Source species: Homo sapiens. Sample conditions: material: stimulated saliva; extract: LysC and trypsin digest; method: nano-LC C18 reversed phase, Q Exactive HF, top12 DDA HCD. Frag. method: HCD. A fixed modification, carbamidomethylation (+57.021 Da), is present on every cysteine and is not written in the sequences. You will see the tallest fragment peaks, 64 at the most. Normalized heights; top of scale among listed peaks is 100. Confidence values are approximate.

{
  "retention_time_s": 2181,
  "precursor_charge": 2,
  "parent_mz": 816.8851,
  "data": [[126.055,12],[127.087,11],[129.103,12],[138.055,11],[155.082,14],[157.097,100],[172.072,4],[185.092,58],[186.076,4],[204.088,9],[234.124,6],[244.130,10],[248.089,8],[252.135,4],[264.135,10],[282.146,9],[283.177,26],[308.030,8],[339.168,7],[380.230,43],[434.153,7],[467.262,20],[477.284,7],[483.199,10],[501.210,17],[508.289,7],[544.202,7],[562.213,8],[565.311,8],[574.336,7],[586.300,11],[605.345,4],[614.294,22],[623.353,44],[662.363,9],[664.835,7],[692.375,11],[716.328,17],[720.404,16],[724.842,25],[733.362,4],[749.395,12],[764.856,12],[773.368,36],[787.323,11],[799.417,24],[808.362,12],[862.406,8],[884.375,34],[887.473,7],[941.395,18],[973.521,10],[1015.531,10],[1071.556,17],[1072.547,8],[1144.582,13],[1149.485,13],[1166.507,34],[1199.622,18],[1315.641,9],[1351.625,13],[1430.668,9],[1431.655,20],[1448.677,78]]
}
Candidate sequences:
1. SPPGKPQGPPQQEGNN[Deamidated]	60%
2. SPPGKPQGPPQQEGN[Deamidated]N	40%
Neutral mass: 1631.756 Da
Explained peaks, assuming the first:
127.087 internal PG-CO
155.082 internal PG
157.097 a(2)
172.072 internal GN
185.092 b(2)
248.089 y(2)
252.135 internal PPG
264.135 b(3)-H2O
282.146 b(3)
283.177 internal PGK
339.168 b(4)
380.230 internal PPGK
434.153 y(4)
467.262 b(5)
477.284 internal PPGKP
508.289 internal PGKPQ
544.202 y(5)-H2O
562.213 y(5)
565.311 internal PGKPQG
605.345 internal PPGKPQ
664.835 b(13)(2+)
692.375 b(7)
716.328 y(14)-NH3(2+)
724.842 y(14)(2+)
749.395 b(8)
764.856 y(15)-NH3(2+)
773.368 y(15)(2+)
787.323 y(7)
884.375 y(8)
941.395 y(9)
1071.556 b(11)
1149.485 y(11)-NH3
1166.507 y(11)
1199.622 b(12)
1351.625 y(13)
1430.668 y(14)-H2O
1431.655 y(14)-NH3
1448.677 y(14)